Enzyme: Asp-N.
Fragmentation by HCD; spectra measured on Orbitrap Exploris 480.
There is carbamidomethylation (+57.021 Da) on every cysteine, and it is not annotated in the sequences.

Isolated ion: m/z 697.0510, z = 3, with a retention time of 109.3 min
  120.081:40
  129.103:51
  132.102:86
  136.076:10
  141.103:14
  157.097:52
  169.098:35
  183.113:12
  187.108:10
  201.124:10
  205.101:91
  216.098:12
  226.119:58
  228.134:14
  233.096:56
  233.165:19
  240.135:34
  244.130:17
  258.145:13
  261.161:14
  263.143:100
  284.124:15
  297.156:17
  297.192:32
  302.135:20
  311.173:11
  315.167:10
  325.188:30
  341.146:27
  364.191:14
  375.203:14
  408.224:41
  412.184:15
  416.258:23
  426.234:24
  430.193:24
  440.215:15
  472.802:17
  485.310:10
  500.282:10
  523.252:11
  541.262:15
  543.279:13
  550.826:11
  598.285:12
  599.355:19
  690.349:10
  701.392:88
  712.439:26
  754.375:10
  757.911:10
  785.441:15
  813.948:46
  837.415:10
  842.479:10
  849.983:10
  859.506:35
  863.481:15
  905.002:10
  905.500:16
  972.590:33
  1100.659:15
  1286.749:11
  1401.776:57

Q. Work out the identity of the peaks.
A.
132.102 → y1
263.143 → y2
364.191 → y3
244.130 → b2
485.310 → b4
599.355 → b5
712.439 → b6
859.506 → b7
972.590 → b8
550.826 → b10++
1286.749 → b12
1401.776 → b13
701.392 → b13++
785.441 → b15++
813.948 → b16++
863.481 → b17++
226.119 → b2-H2O
842.479 → b7-NH3
905.002 → b18-H2O++
905.500 → b18-NH3++
129.103 → GV-CO internal
141.103 → PA-CO internal
157.097 → GV internal
169.098 → PA internal
183.113 → VT-H2O internal
187.108 → SV internal
201.124 → VT internal
205.101 → TM-CO internal
216.098 → GAS internal
228.134 → LN internal
233.096 → TM internal
233.165 → LF-CO internal
240.135 → ASV-H2O internal
258.145 → ASV internal
261.161 → LF internal
284.124 → DPA internal
302.135 → SVD internal
315.167 → GASV internal
325.188 → PAGV internal
341.146 → DPAG internal
375.203 → NLF internal
426.234 → PAGVT internal
120.081 → imm. F

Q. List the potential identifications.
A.
1. DKKLNLFIGASVDPAGVTMI (confidence 0.99)

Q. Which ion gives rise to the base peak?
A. For m/z 263.143, the assignment is y2: the last 2 residues (MI), charge 1+.

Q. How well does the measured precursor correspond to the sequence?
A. Error in ppm: +1.1 (calculated m/z 697.0502).

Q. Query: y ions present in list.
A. y1, y2 and y3.